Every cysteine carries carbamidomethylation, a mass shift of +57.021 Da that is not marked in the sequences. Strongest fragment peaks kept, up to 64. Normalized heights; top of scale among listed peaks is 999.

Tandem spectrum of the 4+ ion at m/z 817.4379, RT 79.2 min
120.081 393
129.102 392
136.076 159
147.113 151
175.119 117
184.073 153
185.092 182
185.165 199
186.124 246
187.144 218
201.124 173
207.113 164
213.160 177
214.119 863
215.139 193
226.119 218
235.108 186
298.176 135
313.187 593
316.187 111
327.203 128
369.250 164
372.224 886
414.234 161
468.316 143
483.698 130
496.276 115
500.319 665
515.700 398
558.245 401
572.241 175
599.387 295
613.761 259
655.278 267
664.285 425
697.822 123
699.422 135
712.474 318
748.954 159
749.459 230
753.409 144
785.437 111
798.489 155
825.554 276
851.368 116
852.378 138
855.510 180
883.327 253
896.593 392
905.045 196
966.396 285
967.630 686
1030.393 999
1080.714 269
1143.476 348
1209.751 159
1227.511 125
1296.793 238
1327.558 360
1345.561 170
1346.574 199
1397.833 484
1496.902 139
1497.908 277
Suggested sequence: FSDRFM[Oxidation]DDITTIVNVVTSEIAALLVKPQK 99%
Formula: C146H240N36O46S; Monoisotopic mass: 3265.7268 Da; Mass error: -1.3 ppm; Cleavages seen: 20 of 28; From protein: Dedicator of cytokinesis protein 8 (DOCK8, Q8NF50); Taxon: Homo sapiens; Order not shown by the fragments: F1-S2, D3-D8, P27-Q28
Ions assigned:
  120.081 F immonium
  129.102 y1-H2O
  147.113 y1
  185.165 IV-CO internal
  186.124 VN-CO internal
  187.144 IT-CO internal
  201.124 VT internal
  207.113 a2
  213.160 IV internal
  214.119 VN internal
  215.139 IT internal
  226.119 PQ internal
  235.108 b2
  298.176 ITT-H2O internal
  313.187 VNV internal
  316.187 ITT internal
  327.203 IVN internal
  369.250 IAAL internal
  372.224 y3
  414.234 NVVT internal
  500.319 y4
  515.700 b8++
  572.241 b9++
  599.387 y5
  613.761 b10-H2O++
  664.285 b11-H2O++
  699.422 y13++
  712.474 y6
  748.954 y14++
  749.459 y14++ isotope
  798.489 y15++
  825.554 y7
  851.368 b7-CH4SO
  855.510 y16++
  896.593 y8
  905.045 y17++
  966.396 b8-CH4SO
  967.630 y9
  1030.393 b8
  1080.714 y10
  1143.476 b9
  1209.751 y11
  1296.793 y12
  1327.558 b11-H2O
  1345.561 b11
  1346.574 b11 isotope
  1397.833 y13
  1496.902 y14

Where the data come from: Source species: Homo sapiens. The sample: clinical group: histologically normal; time: adult; material: natural killer cells; extract: basic reversed-phase peptide fractionation; method: basic reversed-phase fractionation, LTQ Orbitrap Elite; fraction: 20. For digestion, trypsin was used. These are HCD spectra.